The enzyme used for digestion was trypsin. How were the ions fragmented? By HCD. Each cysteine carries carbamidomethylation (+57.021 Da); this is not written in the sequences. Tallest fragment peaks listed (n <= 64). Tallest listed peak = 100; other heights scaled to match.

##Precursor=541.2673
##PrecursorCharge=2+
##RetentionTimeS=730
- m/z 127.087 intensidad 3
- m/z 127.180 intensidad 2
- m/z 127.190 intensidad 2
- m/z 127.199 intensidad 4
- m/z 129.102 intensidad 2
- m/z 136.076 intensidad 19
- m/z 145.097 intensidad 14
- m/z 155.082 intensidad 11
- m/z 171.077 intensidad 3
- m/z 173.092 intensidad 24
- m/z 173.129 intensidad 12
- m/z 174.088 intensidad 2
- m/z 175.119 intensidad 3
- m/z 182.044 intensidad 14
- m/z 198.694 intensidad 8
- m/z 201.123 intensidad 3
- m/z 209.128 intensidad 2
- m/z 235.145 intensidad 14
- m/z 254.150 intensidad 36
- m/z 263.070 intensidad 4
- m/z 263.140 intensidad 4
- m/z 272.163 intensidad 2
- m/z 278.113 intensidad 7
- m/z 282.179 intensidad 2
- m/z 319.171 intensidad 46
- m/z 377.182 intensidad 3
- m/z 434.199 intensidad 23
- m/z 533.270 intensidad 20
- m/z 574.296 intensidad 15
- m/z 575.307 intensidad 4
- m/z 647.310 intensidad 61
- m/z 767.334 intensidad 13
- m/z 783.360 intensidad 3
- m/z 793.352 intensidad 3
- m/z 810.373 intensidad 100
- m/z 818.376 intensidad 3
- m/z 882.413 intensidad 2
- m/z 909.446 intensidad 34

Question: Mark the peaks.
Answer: 175.119 y(1) +R, 319.171 y(3) +GS, 434.199 y(4) +D, 533.270 y(5) +V, 647.310 y(6) +N, 810.373 y(7) +Y, 909.446 y(8) +V, 173.092 b(2) +AT, 272.163 b(3) +V, 793.352 y(7)-NH3, 155.082 b(2)-H2O, 254.150 b(3)-H2O, 145.097 a(2), 173.129 TV-CO internal, 201.123 TV internal, 235.145 VY-CO internal, 263.140 VY internal, 278.113 YN internal, 377.182 VYN internal, 136.076 Imm-Y

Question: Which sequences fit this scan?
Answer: ATVYNVDGSR (99%)

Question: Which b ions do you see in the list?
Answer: b2 and b3.

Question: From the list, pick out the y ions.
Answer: y1, y3, y4, y5, y6, y7 and y8.

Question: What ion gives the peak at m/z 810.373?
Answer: At m/z 810.373 the ion is y(7), which denotes the last 7 residues (YNVDGSR), charge 1+.

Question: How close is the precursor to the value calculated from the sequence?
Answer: The theoretical m/z is 541.2673, which gives an error of +0.1 ppm.